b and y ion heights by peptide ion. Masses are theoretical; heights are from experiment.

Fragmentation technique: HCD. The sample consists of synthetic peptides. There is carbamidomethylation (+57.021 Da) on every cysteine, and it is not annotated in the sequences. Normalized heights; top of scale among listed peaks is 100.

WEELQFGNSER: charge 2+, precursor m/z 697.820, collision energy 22
(175.12, 7) = y1
(304.16, 5) = y2
(316.13, 71) = b2
(391.19, 10) = y3
(419.20, 2) = y7²⁺
(445.17, 51) = b3
(475.74, 1) = y8²⁺
(505.24, 9) = y4
(540.26, 8) = y9²⁺
(558.26, 27) = b4
(562.26, 61) = y5
(604.78, 3) = y10²⁺
(686.31, 30) = b5
(709.33, 100) = y6
(833.38, 14) = b6
(837.38, 73) = y7
(890.40, 2) = b7
(950.47, 40) = y8
(1004.45, 2) = b8
(1079.51, 75) = y9
(1091.48, 1) = b9
(1208.55, 13) = y10
(1220.52, 1) = b10

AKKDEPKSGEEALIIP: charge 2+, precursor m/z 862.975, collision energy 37
(116.07, 56) = y1
(200.14, 29) = b2
(229.15, 34) = y2
(443.26, 13) = b4
(572.30, 37) = b5
(600.30, 35) = b11²⁺
(635.82, 97) = b12²⁺
(692.36, 100) = b13²⁺
(748.90, 29) = b14²⁺
(797.45, 21) = b7
(884.48, 15) = b8
(1070.55, 11) = b10
(1270.63, 29) = b12
(1383.71, 34) = b13
(1496.80, 14) = b14

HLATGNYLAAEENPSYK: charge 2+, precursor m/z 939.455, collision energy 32
(147.11, 5) = y1
(251.15, 100) = b2
(310.18, 18) = y2
(322.19, 16) = b3
(397.21, 7) = y3
(423.24, 5) = b4
(435.73, 3) = b8²⁺
(471.25, 8) = b9²⁺
(480.26, 4) = b5
(494.26, 59) = y4
(506.76, 5) = b10²⁺
(571.29, 3) = b11²⁺
(594.30, 9) = b6
(608.30, 23) = y5
(737.35, 15) = y6
(757.36, 19) = b7
(866.39, 16) = y7
(866.40, 16) = b16²⁺
(870.45, 19) = b8
(937.43, 21) = y8
(941.48, 20) = b9
(1008.46, 25) = y9
(1012.52, 14) = b10
(1121.55, 20) = y10
(1141.56, 11) = b11
(1270.61, 11) = b12
(1284.61, 9) = y11
(1384.65, 16) = b13
(1398.65, 7) = y12
(1455.68, 16) = y13
(1481.70, 2) = b14
(1556.72, 18) = y14
(1568.73, 3) = b15
(1627.76, 47) = y15
(1731.80, 3) = b16
(1740.84, 6) = y16